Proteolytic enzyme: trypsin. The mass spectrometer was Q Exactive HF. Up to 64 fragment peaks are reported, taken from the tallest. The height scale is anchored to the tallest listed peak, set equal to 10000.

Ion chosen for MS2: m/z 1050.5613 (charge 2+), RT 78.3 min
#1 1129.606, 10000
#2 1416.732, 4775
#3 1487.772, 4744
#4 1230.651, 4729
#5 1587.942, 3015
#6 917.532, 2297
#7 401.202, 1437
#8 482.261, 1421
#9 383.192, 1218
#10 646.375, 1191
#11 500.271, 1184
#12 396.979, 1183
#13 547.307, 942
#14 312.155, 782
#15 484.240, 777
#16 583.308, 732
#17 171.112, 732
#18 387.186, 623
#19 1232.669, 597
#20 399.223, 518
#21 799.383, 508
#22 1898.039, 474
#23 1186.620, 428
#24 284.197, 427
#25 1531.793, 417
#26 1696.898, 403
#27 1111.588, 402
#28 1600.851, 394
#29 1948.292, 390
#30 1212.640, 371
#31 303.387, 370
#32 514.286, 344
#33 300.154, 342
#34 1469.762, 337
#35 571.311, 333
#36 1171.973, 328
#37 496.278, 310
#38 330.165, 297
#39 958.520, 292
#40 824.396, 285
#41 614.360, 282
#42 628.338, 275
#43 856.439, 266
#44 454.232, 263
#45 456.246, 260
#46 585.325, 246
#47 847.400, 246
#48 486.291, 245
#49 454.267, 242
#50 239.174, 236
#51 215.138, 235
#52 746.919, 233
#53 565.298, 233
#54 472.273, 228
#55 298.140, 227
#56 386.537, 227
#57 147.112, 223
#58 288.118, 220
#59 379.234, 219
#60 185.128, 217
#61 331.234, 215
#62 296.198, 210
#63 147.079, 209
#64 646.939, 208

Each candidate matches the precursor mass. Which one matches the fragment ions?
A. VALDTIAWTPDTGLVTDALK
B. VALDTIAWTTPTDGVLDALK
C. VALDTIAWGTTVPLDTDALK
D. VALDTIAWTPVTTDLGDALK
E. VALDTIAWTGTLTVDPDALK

Result: A, VALDTIAWTPDTGLVTDALK.

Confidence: 0.99
Marked peaks: y1 = 147.112, b2 = 171.112, internal-AL = 185.128, internal-TI = 215.138, b3 = 284.197, internal-TDA = 288.118, internal-ALD = 300.154, internal-LDT-H2O = 312.155, internal-LDT = 330.165, y3 = 331.234, internal-DTGL = 387.186, b4 = 399.223, internal-ALDT = 401.202, a5 = 472.273, b5-H2O = 482.261, internal-PDTGL = 484.240, b5 = 500.271, y5 = 547.307, internal-PDTGLV = 583.308, y6 = 646.375, y9 = 917.532, y11-H2O = 1111.588, y11 = 1129.606, y12-H2O = 1212.640, y12 = 1230.651, y13 = 1416.732, y14-H2O = 1469.762, y14 = 1487.772, y15 = 1600.851